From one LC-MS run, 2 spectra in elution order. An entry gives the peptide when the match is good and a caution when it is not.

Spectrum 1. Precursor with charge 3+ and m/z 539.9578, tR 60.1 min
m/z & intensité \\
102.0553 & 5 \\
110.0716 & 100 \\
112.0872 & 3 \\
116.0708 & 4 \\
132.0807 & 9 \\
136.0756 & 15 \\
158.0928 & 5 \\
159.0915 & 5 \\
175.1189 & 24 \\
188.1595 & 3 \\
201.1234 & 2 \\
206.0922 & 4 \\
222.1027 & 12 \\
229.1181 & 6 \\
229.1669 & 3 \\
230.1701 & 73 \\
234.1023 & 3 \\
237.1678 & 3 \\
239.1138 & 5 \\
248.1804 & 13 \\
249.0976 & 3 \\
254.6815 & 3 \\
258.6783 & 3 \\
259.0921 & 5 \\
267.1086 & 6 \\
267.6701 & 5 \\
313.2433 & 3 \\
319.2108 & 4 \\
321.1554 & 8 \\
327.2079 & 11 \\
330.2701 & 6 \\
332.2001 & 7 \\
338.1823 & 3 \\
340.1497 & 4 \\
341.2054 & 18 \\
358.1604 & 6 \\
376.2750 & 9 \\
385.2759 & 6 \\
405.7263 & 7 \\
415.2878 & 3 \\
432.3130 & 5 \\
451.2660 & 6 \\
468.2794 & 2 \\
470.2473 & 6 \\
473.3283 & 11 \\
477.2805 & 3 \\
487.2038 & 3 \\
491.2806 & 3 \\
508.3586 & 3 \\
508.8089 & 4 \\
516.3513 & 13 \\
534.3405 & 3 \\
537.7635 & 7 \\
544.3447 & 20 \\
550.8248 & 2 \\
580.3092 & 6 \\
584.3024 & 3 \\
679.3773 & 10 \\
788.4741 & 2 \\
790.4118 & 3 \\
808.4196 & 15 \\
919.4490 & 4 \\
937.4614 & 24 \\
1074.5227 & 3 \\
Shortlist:
#1 K(tmt)WHEEVEIYR, probability 75%
#2 (tmt)-KWHEEVEIYR, probability 25%
The site of the modification is ambiguous.
Peak identities (top candidate):
m/z 175.1189: y1
m/z 338.1823: y2
m/z 451.2660: y3
m/z 580.3092: y4
m/z 679.3773: y5
m/z 808.4196: y6
m/z 937.4614: y7
m/z 1074.5227: y8
m/z 537.7635: y8^2
m/z 544.3447: b2
m/z 341.2054: b3^2
m/z 405.7263: b4^2
m/z 470.2473: b5^2
m/z 584.3024: b7^2
m/z 158.0928: y1-17
m/z 321.1554: y2-17
m/z 790.4118: y6-18
m/z 919.4490: y7-18
m/z 332.2001: b3-18^2
m/z 330.2701: a1
m/z 516.3513: a2
m/z 201.1234: int EV-28
m/z 229.1181: int EV
m/z 239.1138: int HE-28
m/z 249.0976: int HE-18
m/z 259.0921: int EE
m/z 267.1086: int HE
m/z 340.1497: int EEV-18
m/z 358.1604: int EEV
m/z 487.2038: int EEVE
m/z 102.0553: imm. E
m/z 110.0716: imm. H
m/z 112.0872: imm. R-17
m/z 136.0756: imm. Y
m/z 159.0915: imm. W
m/z 230.1701: intact tag

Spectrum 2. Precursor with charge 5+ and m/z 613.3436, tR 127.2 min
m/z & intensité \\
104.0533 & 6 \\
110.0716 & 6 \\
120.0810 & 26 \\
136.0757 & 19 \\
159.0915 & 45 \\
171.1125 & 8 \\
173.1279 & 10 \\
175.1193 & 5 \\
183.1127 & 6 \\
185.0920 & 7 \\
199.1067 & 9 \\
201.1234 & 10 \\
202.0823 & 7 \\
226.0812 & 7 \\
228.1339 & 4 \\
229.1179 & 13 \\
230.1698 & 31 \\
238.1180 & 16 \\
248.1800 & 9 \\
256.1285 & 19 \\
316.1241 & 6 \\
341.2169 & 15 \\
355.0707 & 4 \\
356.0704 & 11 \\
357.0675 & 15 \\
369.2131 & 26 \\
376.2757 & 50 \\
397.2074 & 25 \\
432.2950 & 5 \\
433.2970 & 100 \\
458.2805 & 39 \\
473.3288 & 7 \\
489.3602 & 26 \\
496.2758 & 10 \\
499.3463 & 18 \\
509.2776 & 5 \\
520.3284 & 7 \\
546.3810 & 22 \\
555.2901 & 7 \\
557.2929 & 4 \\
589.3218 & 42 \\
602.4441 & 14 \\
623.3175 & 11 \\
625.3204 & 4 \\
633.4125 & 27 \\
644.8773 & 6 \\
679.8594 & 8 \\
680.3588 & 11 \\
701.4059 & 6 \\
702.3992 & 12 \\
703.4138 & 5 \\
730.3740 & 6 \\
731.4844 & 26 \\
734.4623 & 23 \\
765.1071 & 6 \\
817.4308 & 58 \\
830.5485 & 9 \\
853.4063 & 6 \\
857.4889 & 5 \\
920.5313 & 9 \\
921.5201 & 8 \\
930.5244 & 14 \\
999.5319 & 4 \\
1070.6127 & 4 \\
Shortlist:
#1 (tmt)-LDMLDLSNN(deam)LLTTVPTGLWTSLGK(tmt) as its M+1 isotope, probability 35%
#2 (tmt)-LDMLDLSN(deam)NLLTTVPTGLWTSLGK(tmt) as its M+1 isotope, probability 30%
#3 (tmt)-LDMLDLSNNLLTTVPTGLWTSLGK(tmt) as its M+2 isotope, probability 20%
The extra dalton could be deamidation or an isotope peak.
Peak identities (top candidate):
m/z 376.2757: y1
m/z 433.2970: y2
m/z 546.3810: y3
m/z 633.4125: y4
m/z 734.4623: y5
m/z 920.5313: y6
m/z 644.8773: y10^2
m/z 458.2805: b2
m/z 589.3218: b3
m/z 702.3992: b4
m/z 817.4308: b5
m/z 930.5244: b6
m/z 999.5319: b7-18
m/z 171.1125: int GL
m/z 173.1279: int LS-28
m/z 183.1127: int LS-18
m/z 199.1067: int PT
m/z 201.1234: int LS
m/z 202.0823: int SN
m/z 229.1179: int LD
m/z 238.1180: int PTG-18
m/z 256.1285: int PTG
m/z 369.2131: int PTGL
m/z 555.2901: int PTGLW
m/z 104.0533: imm. M
m/z 159.0915: imm. W
m/z 230.1698: intact tag

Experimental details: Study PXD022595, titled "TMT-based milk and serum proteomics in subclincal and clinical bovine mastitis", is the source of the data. In terms of species, the sample is from Bos taurus. The sample: material: serum. The proteins were cleaved with trypsin. The mass spectrometer was Q Exactive.